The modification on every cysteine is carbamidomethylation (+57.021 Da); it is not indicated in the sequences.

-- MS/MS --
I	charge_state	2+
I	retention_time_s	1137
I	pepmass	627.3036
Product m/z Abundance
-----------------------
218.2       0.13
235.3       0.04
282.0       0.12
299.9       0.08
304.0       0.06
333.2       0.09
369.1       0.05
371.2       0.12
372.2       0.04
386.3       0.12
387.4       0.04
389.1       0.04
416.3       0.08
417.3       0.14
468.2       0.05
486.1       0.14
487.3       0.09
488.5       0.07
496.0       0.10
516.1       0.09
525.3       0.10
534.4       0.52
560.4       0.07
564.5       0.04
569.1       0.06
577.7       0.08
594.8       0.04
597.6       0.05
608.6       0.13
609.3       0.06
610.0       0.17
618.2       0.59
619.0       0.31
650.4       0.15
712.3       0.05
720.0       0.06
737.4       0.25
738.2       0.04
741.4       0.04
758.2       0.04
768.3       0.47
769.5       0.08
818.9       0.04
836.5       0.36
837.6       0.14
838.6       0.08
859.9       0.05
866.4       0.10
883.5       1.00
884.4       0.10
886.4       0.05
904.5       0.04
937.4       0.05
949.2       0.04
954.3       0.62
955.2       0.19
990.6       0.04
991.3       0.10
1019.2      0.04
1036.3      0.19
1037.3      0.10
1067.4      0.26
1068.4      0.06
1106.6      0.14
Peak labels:
| m/z | ion |
|---|---|
| 218.2 | y2+ |
| 282.0 | b3-H2O+ |
| 333.2 | y3+ |
| 371.2 | b4+ |
| 372.2 | b4+ isotope |
| 468.2 | b5-H2O+ |
| 486.1 | b5+ |
| 496.0 | y4+ |
| 525.3 | y10-H2O++ or b6-H2O+ |
| 534.4 | y10++ |
| 577.7 | y11++ |
| 618.2 | precursor-H2O++ |
| 741.4 | b8-NH3+ |
| 758.2 | b8+ |
| 768.3 | y7+ |
| 883.5 | y8+ |
| 884.4 | y8+ isotope |
| 937.4 | y9-NH3+ |
| 954.3 | y9+ |
| 955.2 | y9+ isotope |
| 1036.3 | b10+ |
| 1037.3 | b10+ isotope |
| 1067.4 | y10+ |
| 1068.4 | y10+ isotope |
Shortlist:
1. VSLADGNTYDAK [0.99]
Calculated monoisotopic mass: 1252.5935 Da | Matched intensity: 58% | Cleavages seen: 8 of 11

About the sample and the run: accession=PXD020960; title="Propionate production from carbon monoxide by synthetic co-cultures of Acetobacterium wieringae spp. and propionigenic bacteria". Species in the dataset: Acetobacterium wieringae and Anaerotignum neopropionicum DSM 3847. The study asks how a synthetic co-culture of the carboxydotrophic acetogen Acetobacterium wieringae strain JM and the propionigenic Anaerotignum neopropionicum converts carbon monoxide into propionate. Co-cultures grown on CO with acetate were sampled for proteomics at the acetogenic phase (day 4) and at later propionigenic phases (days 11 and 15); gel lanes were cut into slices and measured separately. Sample details: strain: Acetobacterium wieringae strain JM + Anaerotignum neopropionicum DSM 3847; material: cell pellet; treatment: carbon monoxide with 20 mM acetate; medium: basal medium with 1 mM formate, 0.1 g/L yeast extract, 20 mM acetate, CO/N2/CO2 (50:30:20) headspace; time: day 15; extract: SDS lysate, in-gel trypsin digest; fraction: gel slice 2. For digestion, trypsin was used. Acquisition: CID on LTQ Orbitrap. The fragment scans are low resolution (about ±0.5 m/z).